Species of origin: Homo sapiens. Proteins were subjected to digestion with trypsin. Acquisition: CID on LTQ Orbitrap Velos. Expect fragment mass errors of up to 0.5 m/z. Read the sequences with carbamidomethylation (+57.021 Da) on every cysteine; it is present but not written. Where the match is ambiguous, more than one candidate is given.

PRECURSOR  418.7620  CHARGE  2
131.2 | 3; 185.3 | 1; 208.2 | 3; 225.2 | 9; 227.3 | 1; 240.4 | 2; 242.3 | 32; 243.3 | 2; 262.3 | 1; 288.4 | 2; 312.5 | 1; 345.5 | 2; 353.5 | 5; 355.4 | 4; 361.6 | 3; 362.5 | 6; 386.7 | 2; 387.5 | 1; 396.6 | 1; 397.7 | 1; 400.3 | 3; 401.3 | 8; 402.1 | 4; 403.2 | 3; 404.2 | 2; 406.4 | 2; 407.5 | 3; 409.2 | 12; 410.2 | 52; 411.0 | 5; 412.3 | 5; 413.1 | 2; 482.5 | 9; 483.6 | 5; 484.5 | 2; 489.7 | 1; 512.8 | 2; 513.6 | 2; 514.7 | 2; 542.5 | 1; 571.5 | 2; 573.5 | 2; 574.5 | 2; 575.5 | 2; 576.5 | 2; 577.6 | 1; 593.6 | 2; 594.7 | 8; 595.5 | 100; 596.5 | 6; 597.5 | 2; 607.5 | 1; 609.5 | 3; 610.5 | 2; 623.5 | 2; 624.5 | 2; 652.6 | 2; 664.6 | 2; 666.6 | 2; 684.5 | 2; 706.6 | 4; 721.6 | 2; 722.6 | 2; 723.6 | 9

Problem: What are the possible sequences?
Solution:
#1 LQLELSK[Label:13C(6)] | very high

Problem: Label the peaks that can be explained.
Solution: 225.2 (b2-17); 240.4 (y2); 242.3 (b2); 355.4 (b3); 362.5 (y6(2+)); 410.2 (precursor-18(2+)); 482.5 (y4); 484.5 (b4); 595.5 (y5); 596.5 (y5 isotope); 706.6 (y6-17); 723.6 (y6)

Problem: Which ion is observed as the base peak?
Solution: The signal at m/z 595.5 corresponds to y5, namely the last 5 residues (LELSK), charge 1+.